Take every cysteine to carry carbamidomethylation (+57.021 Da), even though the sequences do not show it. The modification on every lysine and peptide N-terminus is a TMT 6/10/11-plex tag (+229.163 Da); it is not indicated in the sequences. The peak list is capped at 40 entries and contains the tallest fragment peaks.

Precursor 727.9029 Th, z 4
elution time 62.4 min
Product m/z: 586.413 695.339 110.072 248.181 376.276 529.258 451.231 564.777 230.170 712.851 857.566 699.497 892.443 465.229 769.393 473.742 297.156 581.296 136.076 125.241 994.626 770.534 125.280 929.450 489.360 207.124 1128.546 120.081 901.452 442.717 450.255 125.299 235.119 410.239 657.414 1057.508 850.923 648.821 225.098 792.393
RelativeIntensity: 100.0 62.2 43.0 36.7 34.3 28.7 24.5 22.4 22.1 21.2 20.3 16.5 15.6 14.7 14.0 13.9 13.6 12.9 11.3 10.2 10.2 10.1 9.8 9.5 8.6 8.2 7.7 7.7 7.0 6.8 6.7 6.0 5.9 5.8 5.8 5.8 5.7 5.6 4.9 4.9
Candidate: YGMNPHQAPAQLYTLHSALPLK (99%)
Modified residues: only the fixed ones | Error: -0.3 ppm | Intensity explained: 82% | Source protein: Bifunctional purine biosynthesis protein ATIC (atic, A0A8C4YTV9) | Taxon: Gadus morhua | Order taken from the database: Y1-G2, P9-A10
Interpreted peaks: y1 = 376.276; y2 = 489.360; y3 = 586.413; y4 = 699.497; y5 = 770.534; y6 = 857.566; y7 = 994.626; b2 = 450.255; b3 = 581.296; b4 = 695.339; b5 = 792.393; b6 = 929.450; b6 2+ = 465.229; b7 = 1057.508; b7 2+ = 529.258; b8 = 1128.546; b8 2+ = 564.777; b10 2+ = 648.821; b11 2+ = 712.851; b12 2+ = 769.393; b13 2+ = 850.923; b14 2+ = 901.452; b14-H2O 2+ = 892.443; int. PH-CO = 207.124; int. HS = 225.098; int. PH = 235.119; int. QAP = 297.156; int. PAQL = 410.239; imm(H) = 110.072; imm(Y) = 136.076; cleaved tag = 230.170

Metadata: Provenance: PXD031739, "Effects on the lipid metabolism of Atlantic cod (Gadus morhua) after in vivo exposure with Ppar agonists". The biological material was derived from Gadus morhua. The sample: material: liver. The sample was digested using trypsin. MS2 spectra: HCD, acquired on Q Exactive.